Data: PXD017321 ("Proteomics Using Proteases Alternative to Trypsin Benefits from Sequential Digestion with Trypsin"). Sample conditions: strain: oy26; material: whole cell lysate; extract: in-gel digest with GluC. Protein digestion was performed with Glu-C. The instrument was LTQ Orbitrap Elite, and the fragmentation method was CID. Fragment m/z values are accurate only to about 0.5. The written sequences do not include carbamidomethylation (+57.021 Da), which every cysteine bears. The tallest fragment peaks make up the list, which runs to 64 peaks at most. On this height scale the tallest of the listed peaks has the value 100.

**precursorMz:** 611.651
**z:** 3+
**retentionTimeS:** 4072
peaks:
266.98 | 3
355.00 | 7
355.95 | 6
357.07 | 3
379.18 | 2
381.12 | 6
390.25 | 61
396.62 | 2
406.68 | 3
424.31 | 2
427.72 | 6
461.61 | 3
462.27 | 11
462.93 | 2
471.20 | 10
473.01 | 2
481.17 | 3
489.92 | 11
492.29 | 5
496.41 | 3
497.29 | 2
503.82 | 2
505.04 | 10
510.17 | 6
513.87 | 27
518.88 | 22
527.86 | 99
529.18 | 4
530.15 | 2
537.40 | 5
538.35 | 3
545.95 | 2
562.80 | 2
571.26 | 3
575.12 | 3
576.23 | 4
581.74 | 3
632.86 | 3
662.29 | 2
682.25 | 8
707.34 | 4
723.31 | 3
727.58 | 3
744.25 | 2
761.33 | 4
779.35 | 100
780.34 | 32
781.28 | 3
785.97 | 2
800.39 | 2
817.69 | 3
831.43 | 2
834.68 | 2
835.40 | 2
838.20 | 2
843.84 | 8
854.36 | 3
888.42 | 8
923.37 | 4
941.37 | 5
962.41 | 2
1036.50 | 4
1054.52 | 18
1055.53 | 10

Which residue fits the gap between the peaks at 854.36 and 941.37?
A residue mass of 87.03, that of serine (S), matches the observed gap of 87.01.

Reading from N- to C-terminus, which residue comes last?
E, that is, glutamate.

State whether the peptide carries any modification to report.
Modifications to report: none.

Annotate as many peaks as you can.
{"510.17": "y4", "682.25": "y6", "779.35": "y7", "390.25": "y7²⁺", "489.92": "y9²⁺", "723.31": "b7", "854.36": "b8", "427.72": "b8²⁺", "941.37": "b9", "471.20": "b9²⁺", "1054.52": "b10", "527.86": "b10²⁺", "576.23": "b11²⁺", "662.29": "b13²⁺", "513.87": "b15³⁺", "843.84": "b16²⁺", "923.37": "b9-H2O", "462.27": "b9-H2O²⁺", "1036.50": "b10-H2O", "518.88": "b10-H2O²⁺", "780.34": "y7 13C", "1055.53": "b10 13C"}

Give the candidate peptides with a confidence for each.
#1 AKLAHAMMSIPATKSFE: 0.99